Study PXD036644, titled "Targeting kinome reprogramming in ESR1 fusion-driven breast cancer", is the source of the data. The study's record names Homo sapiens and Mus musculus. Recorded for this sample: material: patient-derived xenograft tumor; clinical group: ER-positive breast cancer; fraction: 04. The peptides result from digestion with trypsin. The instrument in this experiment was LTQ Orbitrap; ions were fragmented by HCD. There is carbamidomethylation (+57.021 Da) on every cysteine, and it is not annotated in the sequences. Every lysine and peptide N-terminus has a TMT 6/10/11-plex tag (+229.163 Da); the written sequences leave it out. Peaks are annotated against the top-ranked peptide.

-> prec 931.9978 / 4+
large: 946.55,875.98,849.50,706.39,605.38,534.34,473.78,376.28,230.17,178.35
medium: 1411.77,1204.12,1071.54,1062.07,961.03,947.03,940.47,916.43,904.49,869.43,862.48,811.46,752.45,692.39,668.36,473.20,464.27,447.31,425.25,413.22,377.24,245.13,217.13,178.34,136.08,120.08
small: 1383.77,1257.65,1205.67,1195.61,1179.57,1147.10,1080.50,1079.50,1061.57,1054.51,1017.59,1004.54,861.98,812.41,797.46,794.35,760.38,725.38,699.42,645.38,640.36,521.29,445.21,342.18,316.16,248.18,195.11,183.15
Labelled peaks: 120.08 F immonium; 195.11 int PP; 217.13 int PF-CO; 230.17 whole tag; 245.13 int PF; 316.16 int PFA; 342.18 int PPF; 376.28 y1; 377.24 b1; 413.22 int APPF; 425.25 y6^2; 447.31 y2; 464.27 b2; 473.78 y7^2; 521.29 b3; 534.34 y3; 605.38 y4; 640.36 a4; 668.36 b4; 706.39 b11^2; 725.38 b5; 752.45 y5; 811.46 b13^2; 812.41 b6; 849.50 y6; 869.43 b7; 875.98 b14^2; 904.49 b15^2; 940.47 b8; 946.55 y7; 961.03 b16^2; 1004.54 b17^2; 1017.59 y8; 1054.51 b10; 1061.57 b18^2; 1062.07 b18^2 13C; 1147.10 b20^2; 1195.61 b21-NH3^2; 1204.12 b21^2; 1205.67 y10; 1383.77 a11; 1411.77 b11
Ranked matches:
1. FSGFGSGAGGKPLEGLSNGNNITSAPPFASAK 0.99
Mods: only the fixed ones | Formula: C158[13C]12H265N40[15N]3O50 | Mass error: -5.6 ppm | Share of listed intensity explained: 78% | Backbone bonds with an ion: 27 of 31 | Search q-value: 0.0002 | Organism: Homo sapiens